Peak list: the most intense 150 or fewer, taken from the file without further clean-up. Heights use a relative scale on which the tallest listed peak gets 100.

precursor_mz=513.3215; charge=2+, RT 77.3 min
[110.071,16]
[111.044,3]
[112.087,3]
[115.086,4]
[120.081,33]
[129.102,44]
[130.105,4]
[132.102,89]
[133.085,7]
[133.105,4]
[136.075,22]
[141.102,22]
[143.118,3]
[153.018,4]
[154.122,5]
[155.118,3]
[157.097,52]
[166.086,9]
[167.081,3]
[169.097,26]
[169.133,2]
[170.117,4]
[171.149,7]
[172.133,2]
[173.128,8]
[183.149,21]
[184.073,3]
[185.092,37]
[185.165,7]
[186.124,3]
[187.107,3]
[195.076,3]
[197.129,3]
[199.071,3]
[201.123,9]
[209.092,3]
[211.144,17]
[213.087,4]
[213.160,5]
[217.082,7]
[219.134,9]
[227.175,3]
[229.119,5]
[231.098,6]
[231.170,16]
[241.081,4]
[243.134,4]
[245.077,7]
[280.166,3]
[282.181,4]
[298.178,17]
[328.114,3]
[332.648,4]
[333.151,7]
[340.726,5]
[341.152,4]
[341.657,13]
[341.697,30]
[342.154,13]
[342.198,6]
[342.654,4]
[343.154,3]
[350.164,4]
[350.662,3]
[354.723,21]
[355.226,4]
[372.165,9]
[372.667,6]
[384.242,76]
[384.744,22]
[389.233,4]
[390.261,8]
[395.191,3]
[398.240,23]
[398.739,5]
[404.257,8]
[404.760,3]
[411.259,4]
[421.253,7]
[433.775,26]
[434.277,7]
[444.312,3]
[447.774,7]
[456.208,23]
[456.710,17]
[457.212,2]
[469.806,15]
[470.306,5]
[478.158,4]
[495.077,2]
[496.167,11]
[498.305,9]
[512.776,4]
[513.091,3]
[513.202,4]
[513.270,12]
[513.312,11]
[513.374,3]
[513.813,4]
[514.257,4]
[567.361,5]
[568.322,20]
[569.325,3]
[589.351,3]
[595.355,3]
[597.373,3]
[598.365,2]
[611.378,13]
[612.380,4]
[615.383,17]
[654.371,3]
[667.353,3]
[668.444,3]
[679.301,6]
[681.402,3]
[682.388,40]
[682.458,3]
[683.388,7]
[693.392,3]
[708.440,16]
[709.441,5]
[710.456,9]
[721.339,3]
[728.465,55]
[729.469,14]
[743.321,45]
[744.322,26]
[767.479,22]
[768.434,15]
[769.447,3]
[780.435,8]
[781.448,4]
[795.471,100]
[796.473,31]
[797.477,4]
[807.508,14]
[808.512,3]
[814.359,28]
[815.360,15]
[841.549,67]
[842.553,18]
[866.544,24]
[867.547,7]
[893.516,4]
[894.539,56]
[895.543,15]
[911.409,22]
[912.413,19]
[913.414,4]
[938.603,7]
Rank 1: SPILRDLVL - 0.99
Modified residues: none | Molecular formula: C47H84N12O13 | Monoisotopic mass: 1024.6281 Da | Mass error: +0.4 ppm | Share of listed intensity explained: 49% | Bond coverage: 8 of 8 | Protein: Plexin-A1 (PLXNA1, Q9UIW2) | Protein positions: 484-492 | Organism: Homo sapiens
Peaks accounted for:
  112.087 imm. R-17
  132.102 y1
  133.105 y1 13C
  157.097 a2
  167.081 b2-18
  183.149 int PI-28
  185.092 b2
  201.123 int DL-28
  211.144 int PI
  213.160 y2-18
  227.175 int IL
  229.119 int DL
  231.170 y2
  280.166 b3-18
  298.178 b3
  341.697 b6(2+)
  342.198 b6(2+) 13C
  389.233 b7-18(2+)
  398.240 b7(2+)
  398.739 b7(2+) 13C
  411.259 b4
  447.774 b8(2+)
  469.806 y8(2+)
  470.306 y8(2+) 13C
  498.305 int ILRD
  567.361 b5
  595.355 int PILRD
  597.373 y5-18
  615.383 y5
  682.388 b6
  683.388 b6 13C
  708.440 int PILRDL
  709.441 int PILRDL 13C
  710.456 y6-18
  728.465 y6
  729.469 y6 13C
  767.479 a7
  795.471 b7
  796.473 b7 13C
  797.477 b7 13C2
  841.549 y7
  842.553 y7 13C
  866.544 a8
  867.547 a8 13C
  894.539 b8
  895.543 b8 13C
  938.603 y8

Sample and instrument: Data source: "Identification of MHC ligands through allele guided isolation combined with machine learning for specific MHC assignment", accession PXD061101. The biological material was derived from Homo sapiens. The study tests how the acetonitrile concentration used to elute MHC class I ligands from C18 cartridges changes which ligands are recovered, including modified peptides and allele-specific ligands. Immunoprecipitated MHC eluates from one cell line lysate were split and eluted with 5%, 20%, 35%, 50% acetonitrile or a sequential mix. The data also support a new MHC class I ligand prediction algorithm. Experimental condition: strain: LP-1; material: cell line MHC class I immunopeptides; extract: 50% acetonitrile C18 elution. The samples were not digested with a protease. Instrument and fragmentation method: Q Exactive, HCD.